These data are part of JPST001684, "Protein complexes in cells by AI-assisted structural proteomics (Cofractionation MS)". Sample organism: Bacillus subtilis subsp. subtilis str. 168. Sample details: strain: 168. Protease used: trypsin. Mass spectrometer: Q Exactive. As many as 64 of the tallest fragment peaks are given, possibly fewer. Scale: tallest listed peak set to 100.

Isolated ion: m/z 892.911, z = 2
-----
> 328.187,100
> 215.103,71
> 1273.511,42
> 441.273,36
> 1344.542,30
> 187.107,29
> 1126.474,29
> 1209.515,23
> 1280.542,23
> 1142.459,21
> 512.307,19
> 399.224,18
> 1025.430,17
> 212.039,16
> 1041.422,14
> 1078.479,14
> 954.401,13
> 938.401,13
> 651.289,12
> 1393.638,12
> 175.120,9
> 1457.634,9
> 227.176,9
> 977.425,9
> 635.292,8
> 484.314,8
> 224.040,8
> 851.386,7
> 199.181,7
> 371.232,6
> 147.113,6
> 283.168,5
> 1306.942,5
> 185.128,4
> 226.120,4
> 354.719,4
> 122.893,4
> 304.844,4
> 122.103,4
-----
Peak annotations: y1 = 175.120, y5 = 651.289, y8 = 954.401, y9 = 1041.422, y10 = 1142.459, y11 = 1273.511, y12 = 1344.542, y13 = 1457.634, b2 = 215.103, b3 = 328.187, b4 = 441.273, b5 = 512.307, y9-64 = 977.425, y10-64 = 1078.479, y11-64 = 1209.515, y13-64 = 1393.638, a2 = 187.107, a5 = 484.314, int(LA) = 185.128, int(IL-28) = 199.181, int(IL) = 227.176
Putative IDs: {"DVILAMTSSTDSQM[Oxidation]NR": "tentative", "DVILAM[Oxidation]TSSTDSQMNR": "tentative"}
Same sequence; the site is what is uncertain.
Protein's organism: Bacillus subtilis; Observed mass: 1783.807 Da